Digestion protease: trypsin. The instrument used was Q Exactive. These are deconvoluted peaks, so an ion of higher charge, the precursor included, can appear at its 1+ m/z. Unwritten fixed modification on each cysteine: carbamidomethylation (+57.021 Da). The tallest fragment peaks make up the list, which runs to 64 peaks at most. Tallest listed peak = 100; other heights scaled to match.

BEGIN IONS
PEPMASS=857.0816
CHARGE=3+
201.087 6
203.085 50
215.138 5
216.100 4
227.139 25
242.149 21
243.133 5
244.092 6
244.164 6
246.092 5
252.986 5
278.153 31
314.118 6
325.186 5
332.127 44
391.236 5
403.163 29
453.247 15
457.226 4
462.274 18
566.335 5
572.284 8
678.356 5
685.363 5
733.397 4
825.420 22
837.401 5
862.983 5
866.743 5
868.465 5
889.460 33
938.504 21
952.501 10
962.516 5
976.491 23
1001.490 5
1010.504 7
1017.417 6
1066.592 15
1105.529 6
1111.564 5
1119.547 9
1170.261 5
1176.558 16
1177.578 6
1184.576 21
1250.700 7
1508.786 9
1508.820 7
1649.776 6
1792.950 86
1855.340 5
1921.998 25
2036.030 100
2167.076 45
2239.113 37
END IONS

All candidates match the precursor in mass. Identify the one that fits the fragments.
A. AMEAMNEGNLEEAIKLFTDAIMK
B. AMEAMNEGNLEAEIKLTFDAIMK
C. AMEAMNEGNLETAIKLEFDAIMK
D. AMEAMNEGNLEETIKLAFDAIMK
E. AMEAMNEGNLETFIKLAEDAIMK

Pick A, AMEAMNEGNLEEAIKLFTDAIMK.

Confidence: 99%
Peak identities:
y2: 278.153
y3: 391.236
y4: 462.274
y6: 678.356
y7: 825.420
y8: 938.504
y9: 1066.592
y11: 1250.700
y13: 1508.786
y15²⁺: 868.465
y16: 1792.950
y17: 1921.998
y18: 2036.030
y19: 2167.076
y20²⁺: 1119.547
b2: 203.085
b3: 332.127
b4: 403.163
y17-H2O²⁺: 952.501
b3-H2O: 314.118
internal-EA: 201.087
internal-LE-CO: 215.138
internal-NE-CO: 216.100
internal-LE: 243.133
internal-NE: 244.092
internal-MN: 246.092